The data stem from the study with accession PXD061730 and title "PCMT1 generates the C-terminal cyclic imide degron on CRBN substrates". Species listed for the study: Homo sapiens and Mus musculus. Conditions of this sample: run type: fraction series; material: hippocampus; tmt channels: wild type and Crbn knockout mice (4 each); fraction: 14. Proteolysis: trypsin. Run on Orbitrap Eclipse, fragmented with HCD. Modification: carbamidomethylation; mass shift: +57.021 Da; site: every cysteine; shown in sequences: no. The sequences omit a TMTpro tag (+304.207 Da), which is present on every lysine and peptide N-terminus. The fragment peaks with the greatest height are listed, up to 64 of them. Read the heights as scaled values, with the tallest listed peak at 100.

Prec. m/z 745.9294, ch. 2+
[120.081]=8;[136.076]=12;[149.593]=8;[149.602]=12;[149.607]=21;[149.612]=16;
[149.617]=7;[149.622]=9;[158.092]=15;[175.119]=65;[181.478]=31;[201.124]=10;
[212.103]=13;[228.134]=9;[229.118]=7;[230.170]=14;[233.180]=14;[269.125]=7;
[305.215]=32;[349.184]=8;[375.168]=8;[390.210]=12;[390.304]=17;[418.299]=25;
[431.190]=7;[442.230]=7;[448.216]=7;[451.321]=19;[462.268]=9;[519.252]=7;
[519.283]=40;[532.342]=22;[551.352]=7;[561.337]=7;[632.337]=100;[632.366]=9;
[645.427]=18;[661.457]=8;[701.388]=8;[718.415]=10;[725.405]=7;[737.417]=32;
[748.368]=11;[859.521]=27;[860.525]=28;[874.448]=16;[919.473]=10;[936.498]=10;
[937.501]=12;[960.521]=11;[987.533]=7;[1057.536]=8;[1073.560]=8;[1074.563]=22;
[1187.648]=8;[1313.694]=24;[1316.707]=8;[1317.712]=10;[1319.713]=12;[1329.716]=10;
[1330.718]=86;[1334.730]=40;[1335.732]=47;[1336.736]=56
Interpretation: LNLVDLAGSER, 90%; or INLVDLAGSER, 5%
Mass alone cannot separate the I and L versions.
PTMs: only the fixed ones
Matched intensity: 36%
Measured neutral mass: 1489.844 Da
Residues the ladder does not order: V4-D5, G8-E10
Fragment ions under the best match:
  158.092 y1-NH3
  175.119 y1
  305.215 intact tag
  390.304 a1
  418.299 b1
  431.190 y4-NH3
  442.230 int NLVD
  448.216 y4
  519.252 y5
  532.342 b2
  632.337 y6
  645.427 b3
  737.417 prec-NH3++
  859.521 b5
  860.525 b5 13C
  1073.560 y10